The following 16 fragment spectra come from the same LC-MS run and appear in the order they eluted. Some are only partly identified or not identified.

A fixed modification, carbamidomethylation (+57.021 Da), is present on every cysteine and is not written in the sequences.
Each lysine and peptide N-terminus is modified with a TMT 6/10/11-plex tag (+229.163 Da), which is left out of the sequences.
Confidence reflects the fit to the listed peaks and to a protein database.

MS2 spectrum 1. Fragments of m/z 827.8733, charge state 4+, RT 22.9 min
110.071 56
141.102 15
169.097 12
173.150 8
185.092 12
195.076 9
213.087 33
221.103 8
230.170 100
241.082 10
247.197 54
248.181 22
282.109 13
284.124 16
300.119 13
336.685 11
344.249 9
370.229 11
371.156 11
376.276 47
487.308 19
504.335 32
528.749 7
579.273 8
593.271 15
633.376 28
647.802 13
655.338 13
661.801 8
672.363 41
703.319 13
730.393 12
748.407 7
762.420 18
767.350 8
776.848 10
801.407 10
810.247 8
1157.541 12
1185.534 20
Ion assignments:
376.276 → y1
504.335 → y2
633.376 → y3
762.420 → y4
672.363 → b5
336.685 → b5(2+)
801.407 → b6
487.308 → y2-NH3
655.338 → b5-NH3
528.749 → b9-H3PO4(2+)
1185.534 → b10-H3PO4
593.271 → b10-H3PO4(2+)
661.801 → b11-H3PO4(2+)
141.102 → internal PA-CO
169.097 → internal PA
185.092 → internal SP
213.087 → internal PD
282.109 → internal DSP-H2O
284.124 → internal PAD
300.119 → internal DSP
371.156 → internal PADS
110.071 → Imm-H
230.170 → whole tag
Leading candidate: RGGGDEES[Phospho]GEHTQVPADSPDSQEEQK picked at isotope +1 (55%) or RGGGDEES[Phospho]GEHTQ[Deamidated]VPADSPDSQEEQK (30%) or something else (15%)

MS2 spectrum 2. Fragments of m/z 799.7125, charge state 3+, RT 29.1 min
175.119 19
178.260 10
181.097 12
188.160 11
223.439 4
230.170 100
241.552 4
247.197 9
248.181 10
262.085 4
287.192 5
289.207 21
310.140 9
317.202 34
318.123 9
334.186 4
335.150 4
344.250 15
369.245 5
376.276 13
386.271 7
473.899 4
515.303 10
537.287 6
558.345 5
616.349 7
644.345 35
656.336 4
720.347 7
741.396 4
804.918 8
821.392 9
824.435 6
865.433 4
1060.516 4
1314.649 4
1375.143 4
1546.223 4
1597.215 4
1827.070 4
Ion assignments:
175.119 → y1
335.150 → y2
720.347 → y6
821.392 → y7
317.202 → b1
515.303 → b3
644.345 → b4
741.396 → b5
318.123 → y2-NH3
1060.516 → y10-H3PO4
824.435 → b6-CH4SO
289.207 → a1
616.349 → a4
230.170 → whole tag
Leading candidate: SPTEPM[Oxidation]PPRGS[Phospho]LTGVQTCR picked at isotope +1 (95%)
Theoretical neutral mass: 2395.1228 Da; Matched intensity: 61%

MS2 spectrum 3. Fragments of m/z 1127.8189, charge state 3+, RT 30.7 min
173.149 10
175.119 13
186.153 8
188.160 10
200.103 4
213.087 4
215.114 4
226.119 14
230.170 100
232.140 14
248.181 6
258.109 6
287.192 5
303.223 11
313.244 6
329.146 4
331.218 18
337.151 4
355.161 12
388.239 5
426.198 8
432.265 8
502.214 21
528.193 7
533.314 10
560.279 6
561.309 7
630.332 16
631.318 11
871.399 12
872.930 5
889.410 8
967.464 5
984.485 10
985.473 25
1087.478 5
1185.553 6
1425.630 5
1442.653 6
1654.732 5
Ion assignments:
175.119 → y1
232.140 → y2
560.279 → y6
631.318 → y7
985.473 → y10
1185.553 → y12
1442.653 → y14
1654.732 → y16
331.218 → b1
432.265 → b2
561.309 → b3
215.114 → y2-NH3
871.399 → y9-NH3
967.464 → y10-H2O
1425.630 → y14-NH3
630.332 → b4-H2O
889.410 → b7-H3PO4
303.223 → a1
533.314 → a3
200.103 → internal AAG
213.087 → internal PD
226.119 → internal PQ
258.109 → internal QE
329.146 → internal QEA
337.151 → internal EPQ-H2O
355.161 → internal EPQ
426.198 → internal AEPQ
230.170 → whole tag
Leading candidate: TTESGS[Phospho]DS[Phospho]ESKPDQEAEPQEAAGAQ[Deamidated]GR (90%)
Theoretical neutral mass: 3380.4336 Da; Matched intensity: 78%

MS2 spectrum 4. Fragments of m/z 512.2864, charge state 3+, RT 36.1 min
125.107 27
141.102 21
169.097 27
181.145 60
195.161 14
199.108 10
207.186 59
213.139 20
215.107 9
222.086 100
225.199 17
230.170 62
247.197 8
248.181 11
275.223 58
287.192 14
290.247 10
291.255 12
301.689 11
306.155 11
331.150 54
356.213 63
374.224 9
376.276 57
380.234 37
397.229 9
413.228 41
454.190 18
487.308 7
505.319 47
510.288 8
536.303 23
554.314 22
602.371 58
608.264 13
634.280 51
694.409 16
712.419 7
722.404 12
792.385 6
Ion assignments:
376.276 → y1
505.319 → y2
602.371 → y3
301.689 → y3(2+)
287.192 → b1
454.190 → b2
487.308 → y2-H2O
356.213 → b2-H3PO4
554.314 → b4-H3PO4
634.280 → b4-H2O
722.404 → b6-H3PO4
230.170 → whole tag
Leading candidate: GS[Phospho]PTPALPEK (85%) or something else (15%)
Theoretical neutral mass: 1533.8210 Da; Matched intensity: 38%; Cleavage: one end was not made by the enzyme

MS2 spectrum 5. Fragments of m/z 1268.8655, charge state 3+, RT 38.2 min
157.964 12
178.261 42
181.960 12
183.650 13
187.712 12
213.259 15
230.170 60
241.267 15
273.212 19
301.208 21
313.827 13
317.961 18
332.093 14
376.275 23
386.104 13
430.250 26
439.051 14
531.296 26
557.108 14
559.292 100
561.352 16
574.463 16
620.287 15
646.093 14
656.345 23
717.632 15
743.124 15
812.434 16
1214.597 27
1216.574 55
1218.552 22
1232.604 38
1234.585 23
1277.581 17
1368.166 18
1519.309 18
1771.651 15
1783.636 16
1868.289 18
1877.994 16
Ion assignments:
376.275 → y1
561.352 → y3
301.208 → b1
430.250 → b2
559.292 → b3
656.345 → b4
273.212 → a1
531.296 → a3
230.170 → whole tag
Leading candidate: AEEPPS[Phospho]QLDQDTQVQDM[Oxidation]DEGSDDEEEGQK picked at isotope +1 (15%) or AEEPPS[Phospho]QLDQDTQVQ[Deamidated]DM[Oxidation]DEGSDDEEEGQK (10%) or AEEPPS[Phospho]QLDQ[Deamidated]DTQVQDM[Oxidation]DEGSDDEEEGQK (10%) or AEEPPS[Phospho]QLDQDTQ[Deamidated]VQDM[Oxidation]DEGSDDEEEGQK (10%) or something else (55%)

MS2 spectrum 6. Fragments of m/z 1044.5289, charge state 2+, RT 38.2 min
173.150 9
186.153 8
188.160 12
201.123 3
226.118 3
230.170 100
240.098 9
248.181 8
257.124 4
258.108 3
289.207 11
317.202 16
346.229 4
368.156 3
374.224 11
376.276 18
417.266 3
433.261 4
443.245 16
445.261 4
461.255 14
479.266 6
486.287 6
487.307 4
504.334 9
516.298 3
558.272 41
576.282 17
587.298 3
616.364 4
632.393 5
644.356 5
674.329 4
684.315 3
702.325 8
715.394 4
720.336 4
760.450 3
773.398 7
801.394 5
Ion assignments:
376.276 → y1
504.334 → y2
632.393 → y3
760.450 → y4
317.202 → b1
374.224 → b2
461.255 → b3
576.282 → b4
487.307 → y2-NH3
443.245 → b3-H2O
558.272 → b4-H2O
702.325 → b6-H3PO4
801.394 → b7-H3PO4
289.207 → a1
346.229 → a2
433.261 → a3
201.123 → internal SL
240.098 → internal EQ-H2O
257.124 → internal QQ
258.108 → internal EQ
230.170 → whole tag
Leading candidate: SGSN[Deamidated]GS[Phospho]VVSLEQQQK picked at isotope +1 (75%) or something else (25%)

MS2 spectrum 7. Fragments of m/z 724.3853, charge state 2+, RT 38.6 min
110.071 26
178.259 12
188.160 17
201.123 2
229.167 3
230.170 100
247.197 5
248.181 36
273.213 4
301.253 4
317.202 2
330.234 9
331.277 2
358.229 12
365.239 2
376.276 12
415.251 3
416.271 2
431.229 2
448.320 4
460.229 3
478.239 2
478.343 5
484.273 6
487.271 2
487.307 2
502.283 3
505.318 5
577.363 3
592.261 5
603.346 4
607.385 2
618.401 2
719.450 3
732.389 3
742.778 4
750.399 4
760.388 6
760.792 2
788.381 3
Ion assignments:
376.276 → y1
505.318 → y2
618.401 → y3
719.450 → y4
358.229 → b1
415.251 → b2
487.307 → y2-H2O
484.273 → b3-H3PO4
732.389 → b5-H3PO4
330.234 → a1
230.170 → whole tag
Leading candidate: QGS[Phospho]FTIEK (85%) or QGSFT[Phospho]IEK (15%)
Theoretical neutral mass: 1446.7525 Da; Matched intensity: 48%

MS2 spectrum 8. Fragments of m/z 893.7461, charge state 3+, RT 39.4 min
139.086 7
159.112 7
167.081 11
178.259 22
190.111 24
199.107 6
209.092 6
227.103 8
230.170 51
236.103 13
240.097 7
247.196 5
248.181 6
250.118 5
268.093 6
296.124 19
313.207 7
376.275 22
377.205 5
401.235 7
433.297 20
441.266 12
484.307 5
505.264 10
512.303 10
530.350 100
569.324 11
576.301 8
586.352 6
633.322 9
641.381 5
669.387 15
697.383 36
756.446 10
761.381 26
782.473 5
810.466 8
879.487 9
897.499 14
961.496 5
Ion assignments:
376.275 → y1
433.297 → y2
530.350 → y3
756.446 → y5
377.205 → b1
505.264 → b2
576.301 → b3
633.322 → b4
761.381 → b5
961.496 → b7
641.381 → y4-H2O
441.266 → b2-CH4SO
512.303 → b3-CH4SO
569.324 → b4-CH4SO
697.383 → b5-CH4SO
810.466 → b6-CH4SO
897.499 → b7-CH4SO
230.170 → whole tag
Leading candidate: M[Oxidation]QAGQISVQSSEPS[Phospho]S[Phospho]PEPGK picked at isotope +1 (35%) or M[Oxidation]QAGQISVQSS[Phospho]EPSS[Phospho]PEPGK picked at isotope +1 (20%) or M[Oxidation]QAGQISVQS[Phospho]SEPSS[Phospho]PEPGK picked at isotope +1 (20%) or M[Oxidation]QAGQISVQS[Phospho]SEPS[Phospho]SPEPGK picked at isotope +1 (5%) or something else (20%)

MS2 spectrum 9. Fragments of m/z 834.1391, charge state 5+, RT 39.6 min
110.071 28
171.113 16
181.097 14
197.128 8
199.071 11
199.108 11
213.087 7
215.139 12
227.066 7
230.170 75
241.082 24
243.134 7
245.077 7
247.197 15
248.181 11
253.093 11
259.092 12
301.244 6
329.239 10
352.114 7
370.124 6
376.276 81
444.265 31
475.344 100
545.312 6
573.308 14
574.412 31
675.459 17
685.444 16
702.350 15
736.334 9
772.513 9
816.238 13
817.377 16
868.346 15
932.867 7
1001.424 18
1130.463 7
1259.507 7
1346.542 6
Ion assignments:
376.276 → y1
475.344 → y2
574.412 → y3
675.459 → y4
772.513 → y5
329.239 → b1
444.265 → b2
573.308 → b3
702.350 → b4
817.377 → b5
1001.424 → b7-H3PO4
1130.463 → b8-H3PO4
1259.507 → b9-H3PO4
1346.542 → b10-H3PO4
868.346 → b13-H3PO4(2+)
932.867 → b14-H3PO4(2+)
301.244 → a1
545.312 → a3
171.113 → internal PT-CO
181.097 → internal PT-H2O
199.108 → internal PT
213.087 → internal DP
215.139 → internal EL-CO
227.066 → internal DE-H2O
241.082 → internal EE-H2O
243.134 → internal EL
245.077 → internal DE
253.093 → internal HD
259.092 → internal EE
110.071 → Imm-H
230.170 → whole tag
Leading candidate: VDEEDS[Phospho]DEESHHDEM[Oxidation]S[Phospho]EQEEELEDDPTVVK picked at isotope +2 (98%)
Theoretical neutral mass: 4163.6493 Da; Matched intensity: 87%

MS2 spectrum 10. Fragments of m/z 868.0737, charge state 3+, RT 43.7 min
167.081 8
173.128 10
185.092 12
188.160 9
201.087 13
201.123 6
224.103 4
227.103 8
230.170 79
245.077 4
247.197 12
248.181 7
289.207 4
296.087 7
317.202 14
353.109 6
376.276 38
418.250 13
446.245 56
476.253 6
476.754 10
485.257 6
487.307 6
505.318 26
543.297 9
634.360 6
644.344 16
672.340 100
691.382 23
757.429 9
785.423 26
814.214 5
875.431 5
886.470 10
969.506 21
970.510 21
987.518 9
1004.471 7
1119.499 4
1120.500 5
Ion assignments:
376.276 → y1
505.318 → y2
634.360 → y3
691.382 → y4
317.202 → b1
446.245 → b2
543.297 → b3
672.340 → b4
785.423 → b5
886.470 → b6
987.518 → b7
487.307 → y2-H2O
875.431 → y6-H3PO4
1004.471 → y7-H3PO4
1119.499 → y8-H3PO4
969.506 → b7-H2O
289.207 → a1
418.250 → a2
644.344 → a4
757.429 → a5
173.128 → internal TV-CO
201.087 → internal AE
201.123 → internal TV
227.103 → internal EP
245.077 → internal DE
230.170 → whole tag
970.510 → b7-H2O 13C
1120.500 → y8-H3PO4 13C
Leading candidate: SEPELTTVAEVDES[Phospho]N[Deamidated]GEEK (90%)
Theoretical neutral mass: 2601.1988 Da; Matched intensity: 85%

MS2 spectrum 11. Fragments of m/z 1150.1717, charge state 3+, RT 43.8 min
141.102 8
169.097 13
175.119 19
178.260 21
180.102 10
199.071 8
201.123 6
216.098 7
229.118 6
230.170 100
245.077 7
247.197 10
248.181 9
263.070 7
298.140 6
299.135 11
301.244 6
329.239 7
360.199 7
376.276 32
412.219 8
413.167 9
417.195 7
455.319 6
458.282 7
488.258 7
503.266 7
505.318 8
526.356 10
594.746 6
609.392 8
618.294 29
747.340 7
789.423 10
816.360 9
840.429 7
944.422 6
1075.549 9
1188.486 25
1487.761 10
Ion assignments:
175.119 → y1
360.199 → y3
488.258 → y4
789.423 → y7
1075.549 → y10
503.266 → b3
618.294 → b4
747.340 → b5
816.360 → b6-H3PO4
944.422 → b7-H3PO4
1188.486 → b9-H3PO4
298.140 → internal EAP
299.135 → internal PSN
412.219 → internal PSNL
413.167 → internal DEAP
230.170 → whole tag
Leading candidate: SGEDES[Phospho]QEDVLM[Oxidation]DEAPSNLSQASTLQANR picked at isotope +2 (90%)
Theoretical neutral mass: 3445.5031 Da; Matched intensity: 54%

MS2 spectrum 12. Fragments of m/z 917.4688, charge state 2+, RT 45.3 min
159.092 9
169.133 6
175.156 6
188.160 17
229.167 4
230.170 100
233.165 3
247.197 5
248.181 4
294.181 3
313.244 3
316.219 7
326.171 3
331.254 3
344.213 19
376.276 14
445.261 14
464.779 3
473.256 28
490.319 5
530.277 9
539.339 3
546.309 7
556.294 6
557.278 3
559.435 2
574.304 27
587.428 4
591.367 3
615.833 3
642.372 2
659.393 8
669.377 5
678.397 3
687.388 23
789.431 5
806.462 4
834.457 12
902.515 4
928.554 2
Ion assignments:
376.276 → y1
490.319 → y2
591.367 → y3
344.213 → b1
473.256 → b2
574.304 → b3
687.388 → b4
834.457 → b5
789.431 → y5-H3PO4
902.515 → y6-H3PO4
556.294 → b3-H2O
557.278 → b3-NH3
669.377 → b4-H2O
316.219 → a1
445.261 → a2
546.309 → a3
659.393 → a4
806.462 → a5
230.170 → whole tag
Leading candidate: NETLFLES[Phospho]TNK (95%)
Theoretical neutral mass: 1832.9327 Da; Matched intensity: 75%; Cleavage: one end was not made by the enzyme

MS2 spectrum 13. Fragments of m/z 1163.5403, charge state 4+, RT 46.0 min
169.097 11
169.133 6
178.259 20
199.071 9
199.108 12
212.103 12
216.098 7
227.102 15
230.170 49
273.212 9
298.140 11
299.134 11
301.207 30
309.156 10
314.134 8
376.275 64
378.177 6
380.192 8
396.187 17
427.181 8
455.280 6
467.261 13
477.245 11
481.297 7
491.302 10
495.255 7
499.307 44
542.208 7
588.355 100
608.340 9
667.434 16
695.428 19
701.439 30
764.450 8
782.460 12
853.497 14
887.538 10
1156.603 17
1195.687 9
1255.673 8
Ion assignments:
376.275 → y1
491.302 → y2
588.355 → y3
701.439 → y4
887.538 → y6
1195.687 → y9
301.207 → b1
499.307 → b3
695.428 → b5
782.460 → b6
853.497 → b7
1156.603 → b10
1255.673 → b11
481.297 → b3-H2O
764.450 → b6-H2O
273.212 → a1
667.434 → a5
169.097 → internal PA
199.108 → internal PT
212.103 → internal PN
216.098 → internal SQ
227.102 → internal PE
298.140 → internal PAE
299.134 → internal PNS
309.156 → internal PPN
314.134 → internal PES
396.187 → internal PPNS
427.181 → internal PAEE
495.255 → internal PPNSV
542.208 → internal PAEED
608.340 → internal PPNSVL
230.170 → whole tag
Leading candidate: APTPVSASSEVS[Phospho]PESQEDSETPAEEDSGSEQPPNSVLPDK picked at isotope +2 (45%) or APTPVSASSEVSPESQEDSET[Phospho]PAEEDSGSEQPPNSVLPDK picked at isotope +2 (15%) or APTPVSASSEVSPES[Phospho]QEDSETPAEEDSGSEQPPNSVLPDK picked at isotope +2 (5%) or APTPVSASSEVSPESQEDS[Phospho]ETPAEEDSGSEQPPNSVLPDK picked at isotope +2 (5%) or something else (30%)

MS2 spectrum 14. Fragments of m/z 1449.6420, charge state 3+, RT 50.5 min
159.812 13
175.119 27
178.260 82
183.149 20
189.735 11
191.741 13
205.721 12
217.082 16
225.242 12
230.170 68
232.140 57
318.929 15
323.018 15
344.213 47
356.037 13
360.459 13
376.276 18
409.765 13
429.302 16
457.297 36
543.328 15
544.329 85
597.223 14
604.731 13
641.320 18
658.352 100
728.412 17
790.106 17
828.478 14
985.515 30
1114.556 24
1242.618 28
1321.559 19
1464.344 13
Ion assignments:
175.119 → y1
232.140 → y2
658.352 → y6
1321.559 → y12
344.213 → b1
457.297 → b2
544.329 → b3
728.412 → b5
985.515 → b7
1114.556 → b8
1242.618 → b10
641.320 → y6-NH3
429.302 → a2
217.082 → internal DT
230.170 → whole tag
Leading candidate: NLSPSQEEAGLEDGVSGEIS[Phospho]DTELEQTDSCAEPLSEGR picked at isotope +2 (25%) or NLSPSQEEAGLEDGVS[Phospho]GEISDTELEQTDSCAEPLSEGR picked at isotope +2 (25%) or NLSPSQEEAGLEDGVSGEISDTELEQTDS[Phospho]CAEPLSEGR picked at isotope +2 (20%) or NLSPSQEEAGLEDGVSGEISDT[Phospho]ELEQTDSCAEPLSEGR picked at isotope +2 (15%) or something else (15%)

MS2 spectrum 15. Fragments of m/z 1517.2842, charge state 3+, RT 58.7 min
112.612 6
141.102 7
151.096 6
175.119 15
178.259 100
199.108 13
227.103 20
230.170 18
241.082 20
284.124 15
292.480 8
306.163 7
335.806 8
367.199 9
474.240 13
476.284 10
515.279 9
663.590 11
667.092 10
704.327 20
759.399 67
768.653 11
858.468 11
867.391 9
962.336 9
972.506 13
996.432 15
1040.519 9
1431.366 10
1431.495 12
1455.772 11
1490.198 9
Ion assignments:
175.119 → y1
476.284 → y4
759.399 → y7
858.468 → y8
972.506 → y9
1455.772 → y14
474.240 → b2
704.327 → b4
867.391 → b5
996.432 → b6
284.124 → internal GEP
230.170 → whole tag
Leading candidate: DETEYEYS[Phospho]GS[Phospho]EEEEEEVPEQEGEPSSIVNVPGESTLR picked at isotope +2 (25%) or DETEYEY[Phospho]S[Phospho]GSEEEEEEVPEQEGEPSSIVNVPGESTLR picked at isotope +2 (15%) or DETEYEY[Phospho]SGS[Phospho]EEEEEEVPEQEGEPSSIVNVPGESTLR picked at isotope +2 (15%) or DETEYEY[Phospho]S[Phospho]GSEEEEEEVPEQ[Deamidated]EGEPSSIVNVPGESTLR picked at isotope +1 (10%) or something else (35%)

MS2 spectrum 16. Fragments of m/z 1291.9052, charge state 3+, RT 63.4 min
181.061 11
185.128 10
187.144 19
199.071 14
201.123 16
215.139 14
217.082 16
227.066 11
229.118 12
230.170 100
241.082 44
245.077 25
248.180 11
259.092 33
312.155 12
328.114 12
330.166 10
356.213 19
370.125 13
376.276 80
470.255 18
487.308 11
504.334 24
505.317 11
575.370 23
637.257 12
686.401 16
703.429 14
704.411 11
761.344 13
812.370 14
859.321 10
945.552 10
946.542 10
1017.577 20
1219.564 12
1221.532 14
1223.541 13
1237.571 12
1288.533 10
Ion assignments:
376.276 → y1
504.334 → y2
575.370 → y3
704.411 → y4
946.542 → y6
1017.577 → y7
859.321 → b6
487.308 → y2-NH3
686.401 → y4-H2O
356.213 → b2-H3PO4
470.255 → b3-H3PO4
637.257 → b4-H2O
761.344 → b6-H3PO4
230.170 → whole tag
Leading candidate: GS[Phospho]NSGM[Oxidation]DSNIDLT[Phospho]IVEDEEEESVALEQ[Deamidated]AQK picked at isotope +1 (55%) or GS[Phospho]NSGM[Oxidation]DSNIDLTIVEDEEEES[Phospho]VALEQAQK picked at isotope +2 (10%) or GS[Phospho]NSGM[Oxidation]DS[Phospho]NIDLTIVEDEEEESVALEQAQK picked at isotope +2 (10%) or something else (25%)

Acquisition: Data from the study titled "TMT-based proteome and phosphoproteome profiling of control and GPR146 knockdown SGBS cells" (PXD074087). The sample is from Homo sapiens. Sample conditions: strain: SGBS; material: preadipocyte cells; extract: TiO2-enriched phosphopeptides; multiplexed conditions: control and GPR146 knockdown, 3 replicates each. Enzymatic digestion was performed using trypsin. Setup: Orbitrap Fusion Lumos, HCD.